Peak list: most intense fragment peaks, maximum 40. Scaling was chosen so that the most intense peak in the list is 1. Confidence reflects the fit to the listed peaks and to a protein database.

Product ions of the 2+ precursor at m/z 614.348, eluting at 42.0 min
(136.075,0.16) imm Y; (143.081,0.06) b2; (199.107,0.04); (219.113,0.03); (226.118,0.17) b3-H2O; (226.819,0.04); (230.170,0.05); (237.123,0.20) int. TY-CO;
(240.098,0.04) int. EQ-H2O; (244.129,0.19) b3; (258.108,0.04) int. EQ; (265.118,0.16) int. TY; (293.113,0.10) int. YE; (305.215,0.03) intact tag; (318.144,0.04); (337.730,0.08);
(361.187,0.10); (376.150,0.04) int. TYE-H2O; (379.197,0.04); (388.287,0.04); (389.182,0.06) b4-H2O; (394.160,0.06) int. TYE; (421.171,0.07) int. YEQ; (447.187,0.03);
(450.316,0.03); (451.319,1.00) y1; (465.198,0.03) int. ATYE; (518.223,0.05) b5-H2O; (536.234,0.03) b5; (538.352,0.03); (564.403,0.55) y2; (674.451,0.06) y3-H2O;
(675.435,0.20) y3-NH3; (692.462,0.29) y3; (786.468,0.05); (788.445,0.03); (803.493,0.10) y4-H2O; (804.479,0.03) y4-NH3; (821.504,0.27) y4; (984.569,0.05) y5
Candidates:
1. AATYEQIK[+304.2071] - 0.99
Matched intensity: 86%
Bonds covered: 6 of 7
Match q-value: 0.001

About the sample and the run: The enzyme used for digestion was trypsin. Acquired on Orbitrap Fusion Lumos.